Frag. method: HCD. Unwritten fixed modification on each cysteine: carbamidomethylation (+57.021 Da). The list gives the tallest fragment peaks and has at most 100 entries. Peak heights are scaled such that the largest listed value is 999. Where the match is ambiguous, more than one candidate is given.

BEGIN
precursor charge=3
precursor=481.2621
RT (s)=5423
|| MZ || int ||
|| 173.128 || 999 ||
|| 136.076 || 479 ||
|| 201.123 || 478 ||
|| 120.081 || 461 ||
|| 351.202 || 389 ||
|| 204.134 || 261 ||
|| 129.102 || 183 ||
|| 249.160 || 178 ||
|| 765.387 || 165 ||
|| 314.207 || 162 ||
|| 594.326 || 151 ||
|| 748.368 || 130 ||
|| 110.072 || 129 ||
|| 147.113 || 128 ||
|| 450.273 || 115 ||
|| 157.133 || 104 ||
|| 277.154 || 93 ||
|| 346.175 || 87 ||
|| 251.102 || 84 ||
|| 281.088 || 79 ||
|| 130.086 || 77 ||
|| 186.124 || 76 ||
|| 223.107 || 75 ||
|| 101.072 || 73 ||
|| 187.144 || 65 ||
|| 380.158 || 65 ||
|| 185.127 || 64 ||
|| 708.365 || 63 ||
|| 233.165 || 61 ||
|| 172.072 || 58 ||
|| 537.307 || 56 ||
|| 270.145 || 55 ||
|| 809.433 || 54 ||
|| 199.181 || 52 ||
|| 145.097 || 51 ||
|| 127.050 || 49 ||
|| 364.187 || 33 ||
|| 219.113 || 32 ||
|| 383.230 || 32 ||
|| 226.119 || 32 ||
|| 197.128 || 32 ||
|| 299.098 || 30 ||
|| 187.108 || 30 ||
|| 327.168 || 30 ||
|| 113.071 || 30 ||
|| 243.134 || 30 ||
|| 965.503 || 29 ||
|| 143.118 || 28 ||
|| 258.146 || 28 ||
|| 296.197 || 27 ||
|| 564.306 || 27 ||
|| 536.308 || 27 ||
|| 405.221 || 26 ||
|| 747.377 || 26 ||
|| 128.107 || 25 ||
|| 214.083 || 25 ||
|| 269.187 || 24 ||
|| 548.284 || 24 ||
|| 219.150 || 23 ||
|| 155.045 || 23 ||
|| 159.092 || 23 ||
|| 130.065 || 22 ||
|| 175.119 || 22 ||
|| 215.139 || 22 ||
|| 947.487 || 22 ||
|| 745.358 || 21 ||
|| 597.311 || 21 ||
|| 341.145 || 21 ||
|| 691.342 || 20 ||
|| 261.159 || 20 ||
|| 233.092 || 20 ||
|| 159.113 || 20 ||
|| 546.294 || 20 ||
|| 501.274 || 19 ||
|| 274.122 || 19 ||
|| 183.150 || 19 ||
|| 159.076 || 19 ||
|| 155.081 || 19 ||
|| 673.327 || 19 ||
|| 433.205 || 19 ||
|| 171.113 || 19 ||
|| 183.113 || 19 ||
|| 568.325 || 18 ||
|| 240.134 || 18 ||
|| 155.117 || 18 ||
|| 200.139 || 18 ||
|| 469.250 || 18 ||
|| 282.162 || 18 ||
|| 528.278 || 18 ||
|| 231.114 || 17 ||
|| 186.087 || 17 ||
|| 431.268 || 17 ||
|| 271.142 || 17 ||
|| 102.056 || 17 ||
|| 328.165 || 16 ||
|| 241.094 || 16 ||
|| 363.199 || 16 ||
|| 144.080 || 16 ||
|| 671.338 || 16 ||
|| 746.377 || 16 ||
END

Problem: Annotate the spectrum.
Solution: 147.11 [y1], 204.13 [y2], 351.20 [y3], 450.27 [y4], 537.31 [y5], 594.33 [y6], 708.37 [y7], 765.39 [y8], 965.50 [y10], 201.12 [b2], 314.21 [b3], 564.31 [b5], 129.10 [y1-H2O], 130.09 [y1-NH3], 186.12 [y2-H2O], 187.11 [y2-NH3], 691.34 [y7-NH3], 346.18 [y7-NH3^2], 747.38 [y8-H2O], 748.37 [y8-NH3], 947.49 [y10-H2O], 183.11 [b2-H2O], 296.20 [b3-H2O], 546.29 [b5-H2O], 173.13 [a2], 536.31 [a5], 143.12 [int IG-CO], 171.11 [int IG], 172.07 [int GN], 223.11 [int YS-CO], 233.09 [int YS-H2O], 240.13 [int SIG-H2O], 249.16 [int LY-CO], 251.10 [int YS], 258.15 [int SIG], 277.15 [int LY], 364.19 [int LYS], 120.08 [imm. F], 136.08 [imm. Y]

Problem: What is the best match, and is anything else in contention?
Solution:
#1 SLLYSIGNGSVFGK: 0.99

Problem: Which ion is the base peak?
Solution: m/z 173.128 is labelled a2, which refers to the first 2 residues (SL), charge 1+, minus CO.

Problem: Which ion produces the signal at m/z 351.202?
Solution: That peak, m/z 351.202, is y3: the last 3 residues (FGK), charge 1+.